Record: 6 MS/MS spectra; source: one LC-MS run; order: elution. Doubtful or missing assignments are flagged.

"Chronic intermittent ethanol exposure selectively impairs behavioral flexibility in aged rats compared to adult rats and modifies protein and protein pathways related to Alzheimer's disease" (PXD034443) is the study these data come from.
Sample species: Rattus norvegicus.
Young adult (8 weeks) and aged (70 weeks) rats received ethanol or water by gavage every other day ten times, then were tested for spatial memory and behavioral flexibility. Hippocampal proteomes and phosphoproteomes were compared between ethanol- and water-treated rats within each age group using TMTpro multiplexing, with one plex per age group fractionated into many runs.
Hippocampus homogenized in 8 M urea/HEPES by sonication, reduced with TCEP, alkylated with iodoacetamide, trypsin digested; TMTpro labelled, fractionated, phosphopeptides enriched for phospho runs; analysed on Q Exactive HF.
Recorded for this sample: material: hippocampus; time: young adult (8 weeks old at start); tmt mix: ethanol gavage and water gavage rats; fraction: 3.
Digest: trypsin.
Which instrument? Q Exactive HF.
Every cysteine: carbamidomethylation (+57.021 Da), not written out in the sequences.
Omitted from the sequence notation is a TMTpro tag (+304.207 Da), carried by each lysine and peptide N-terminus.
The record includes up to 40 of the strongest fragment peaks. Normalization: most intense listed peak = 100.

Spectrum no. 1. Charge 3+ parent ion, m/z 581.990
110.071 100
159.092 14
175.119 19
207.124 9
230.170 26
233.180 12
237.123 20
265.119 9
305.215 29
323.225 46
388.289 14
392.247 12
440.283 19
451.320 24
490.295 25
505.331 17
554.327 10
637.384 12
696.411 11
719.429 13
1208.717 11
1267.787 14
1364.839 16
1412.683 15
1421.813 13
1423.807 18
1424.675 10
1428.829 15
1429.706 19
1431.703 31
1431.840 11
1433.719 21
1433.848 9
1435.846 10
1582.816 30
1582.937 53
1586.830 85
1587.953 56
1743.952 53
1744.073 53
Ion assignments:
- y1, 175.119
- parent, 1743.952
- intact tag, 305.215
Putative IDs:
- LKNEMESER (60%)
- SHFLSAPRAGPSGR (5%)

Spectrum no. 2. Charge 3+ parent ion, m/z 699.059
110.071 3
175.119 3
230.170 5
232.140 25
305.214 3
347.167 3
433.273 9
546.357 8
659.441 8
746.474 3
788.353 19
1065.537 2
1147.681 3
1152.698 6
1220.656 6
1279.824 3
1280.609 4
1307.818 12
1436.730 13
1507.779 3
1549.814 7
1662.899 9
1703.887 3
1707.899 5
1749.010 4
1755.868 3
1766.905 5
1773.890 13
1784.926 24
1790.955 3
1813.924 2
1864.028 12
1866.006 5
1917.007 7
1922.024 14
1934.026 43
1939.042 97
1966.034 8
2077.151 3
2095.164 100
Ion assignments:
- y1, 175.119
- y2, 232.140
- y3, 347.167
- y7, 788.353
- y8, 1220.656
- y10, 1436.730
- y11, 1549.814
- y12, 1662.899
- b1, 433.273
- b2, 546.357
- b3, 659.441
- b4, 746.474
- b6, 1307.818
- b10, 1749.010
- b11, 1864.028
- a6, 1279.824
- parent, 2095.164
- intact tag, 305.214
Putative IDs:
- QLISEKPSQEDGR (99%)
Chemical formula: C77[13C]14H153N21[15N]4O30 | Calculated monoisotopic mass: 2094.1566 Da

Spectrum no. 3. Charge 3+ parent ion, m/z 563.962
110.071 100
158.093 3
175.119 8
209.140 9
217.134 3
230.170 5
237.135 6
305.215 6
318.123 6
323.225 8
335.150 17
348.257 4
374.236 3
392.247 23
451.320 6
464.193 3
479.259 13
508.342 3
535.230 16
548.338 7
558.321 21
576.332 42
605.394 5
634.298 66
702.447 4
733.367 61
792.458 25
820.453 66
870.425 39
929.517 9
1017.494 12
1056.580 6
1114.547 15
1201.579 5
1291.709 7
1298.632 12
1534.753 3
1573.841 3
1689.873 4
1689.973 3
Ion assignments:
- y1, 175.119
- y2, 335.150
- y3, 464.193
- y4, 535.230
- y5, 634.298
- y6, 733.367
- y7, 870.425
- y8, 1017.494
- y9, 1114.547
- y10, 1201.579
- y11, 1298.632
- b1, 392.247
- b3, 576.332
- b5, 820.453
- b6 2+, 479.259
- b7, 1056.580
- y1-NH3, 158.093
- y2-NH3, 318.123
- b3-H2O, 558.321
- a3, 548.338
- a5, 792.458
- parent, 1689.873
- int. HV-CO, 209.140
- int. HV, 237.135
- Imm-H, 110.071
- intact tag, 305.215
Putative IDs:
- SPSPFHVVAECR (99%)
Chemical formula: C68[13C]7H117N19[15N]2O21S | Calculated monoisotopic mass: 1688.8629 Da | Protein's organism: Rattus norvegicus

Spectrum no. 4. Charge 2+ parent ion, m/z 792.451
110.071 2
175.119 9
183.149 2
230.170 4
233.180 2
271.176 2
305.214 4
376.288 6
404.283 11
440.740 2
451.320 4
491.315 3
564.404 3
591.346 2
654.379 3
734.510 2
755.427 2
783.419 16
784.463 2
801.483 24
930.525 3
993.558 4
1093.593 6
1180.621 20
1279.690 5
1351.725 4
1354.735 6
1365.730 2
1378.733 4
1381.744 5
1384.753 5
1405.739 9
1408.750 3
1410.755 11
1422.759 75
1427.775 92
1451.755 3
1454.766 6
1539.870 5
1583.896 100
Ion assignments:
- y1, 175.119
- y5, 591.346
- y7, 801.483
- y8, 930.525
- y9, 1093.593
- y10, 1180.621
- b1, 404.283
- b2, 491.315
- b3, 654.379
- b4, 783.419
- b6, 993.558
- y2-NH3, 271.176
- y7-NH3, 784.463
- a1, 376.288
- a4, 755.427
- parent, 1583.896
- intact tag, 305.214
Putative IDs:
- VSYEPITTTLR (99%)
Chemical formula: C65[13C]7H119N15[15N]2O22 | Calculated monoisotopic mass: 1582.8891 Da

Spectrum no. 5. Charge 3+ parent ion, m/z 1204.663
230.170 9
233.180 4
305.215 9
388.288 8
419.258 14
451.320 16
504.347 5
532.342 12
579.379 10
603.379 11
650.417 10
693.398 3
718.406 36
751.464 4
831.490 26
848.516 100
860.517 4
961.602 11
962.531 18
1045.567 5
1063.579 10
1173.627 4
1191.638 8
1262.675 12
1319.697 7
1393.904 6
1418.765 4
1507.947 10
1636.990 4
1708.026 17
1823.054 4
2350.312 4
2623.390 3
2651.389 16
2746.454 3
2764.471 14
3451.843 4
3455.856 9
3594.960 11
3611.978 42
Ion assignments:
- y1, 451.320
- y2, 579.379
- y3, 650.417
- y4, 751.464
- y5, 848.516
- y6, 961.602
- y7, 1393.904
- y8, 1507.947
- y9, 1636.990
- y10, 1708.026
- y11, 1823.054
- y16, 2350.312
- b1, 419.258
- b2, 532.342
- b3, 603.379
- b4, 718.406
- b5, 831.490
- b6, 962.531
- b7, 1063.579
- b8, 1191.638
- b9, 1262.675
- b10, 1319.697
- b11, 1418.765
- b19, 2651.389
- b20, 2764.471
- b7-H2O, 1045.567
- b8-H2O, 1173.627
- b20-H2O, 2746.454
- a2, 504.347
- a19, 2623.390
- parent, 3611.978
- intact tag, 305.215
Putative IDs:
- NIADLMTQAGVEELDAENKIPTAQK (99%)
Chemical formula: C138[13C]21H266N34[15N]6O51S | Calculated monoisotopic mass: 3610.9698 Da | Protein's organism: Rattus norvegicus

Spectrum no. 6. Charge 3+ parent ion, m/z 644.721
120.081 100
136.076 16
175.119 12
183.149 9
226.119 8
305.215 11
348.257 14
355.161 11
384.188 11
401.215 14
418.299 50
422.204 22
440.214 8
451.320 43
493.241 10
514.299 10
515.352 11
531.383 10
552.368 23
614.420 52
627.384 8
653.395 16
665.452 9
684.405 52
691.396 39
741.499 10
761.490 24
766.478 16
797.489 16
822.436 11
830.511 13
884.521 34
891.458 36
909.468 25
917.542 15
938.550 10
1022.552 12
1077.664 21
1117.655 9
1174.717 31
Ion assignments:
- y1, 175.119
- y3, 401.215
- y4, 514.299
- y5, 627.384
- y6, 684.405
- y7, 797.489
- y8, 884.521
- b1, 418.299
- b2, 515.352
- b3, 614.420
- b4, 761.490
- y3-NH3, 384.188
- b5-H2O, 830.511
- b6-H2O, 917.542
- b8-H2O, 1117.655
- Imm-F, 120.081
- intact tag, 305.215
Putative IDs:
- LPVFSSLSLGLLPER (99%)
Chemical formula: C84[13C]7H151N19[15N]2O24 | Calculated monoisotopic mass: 1931.1416 Da | Protein's organism: Rattus norvegicus